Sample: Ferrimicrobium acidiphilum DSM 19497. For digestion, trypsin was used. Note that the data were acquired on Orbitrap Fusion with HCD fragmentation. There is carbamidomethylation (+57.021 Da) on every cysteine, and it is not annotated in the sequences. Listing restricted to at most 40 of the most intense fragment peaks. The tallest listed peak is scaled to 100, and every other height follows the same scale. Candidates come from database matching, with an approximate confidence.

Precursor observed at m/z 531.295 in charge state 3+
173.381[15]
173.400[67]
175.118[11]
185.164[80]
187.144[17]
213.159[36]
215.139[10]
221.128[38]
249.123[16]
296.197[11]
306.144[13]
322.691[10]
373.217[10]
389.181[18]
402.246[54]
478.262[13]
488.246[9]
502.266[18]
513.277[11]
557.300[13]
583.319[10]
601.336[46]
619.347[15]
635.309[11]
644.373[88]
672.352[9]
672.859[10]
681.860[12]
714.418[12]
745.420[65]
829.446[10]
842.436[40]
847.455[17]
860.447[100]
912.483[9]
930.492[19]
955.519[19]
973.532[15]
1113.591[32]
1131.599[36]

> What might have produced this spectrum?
{"IVTFGTLDTLENLR": 0.99}

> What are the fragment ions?
175.12	y(1) +R
402.25	y(3) +NL
644.37	y(5) +LE
322.69	y(5)++
745.42	y(6) +T
373.22	y(6)++
860.45	y(7) +D
973.53	y(8) +L
1131.60	y(10) +GT
213.16	b(2) +IV
619.35	b(6)
847.46	b(8) +LD
513.28	y(4)-H2O
842.44	y(7)-H2O
955.52	y(8)-H2O
478.26	y(8)-H2O++
1113.59	y(10)-H2O
557.30	y(10)-H2O++
296.20	b(3)-H2O
601.34	b(6)-H2O
714.42	b(7)-H2O
829.45	b(8)-H2O
930.49	b(9)-H2O
185.16	a(2)
187.14	internal-TL-CO
215.14	internal-TL
221.13	internal-TF-CO
249.12	internal-TF
306.14	internal-TFG

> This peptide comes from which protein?
DegV domain-containing protein (FEAC_18170, A0A0D8FT53), residues 154 to 167.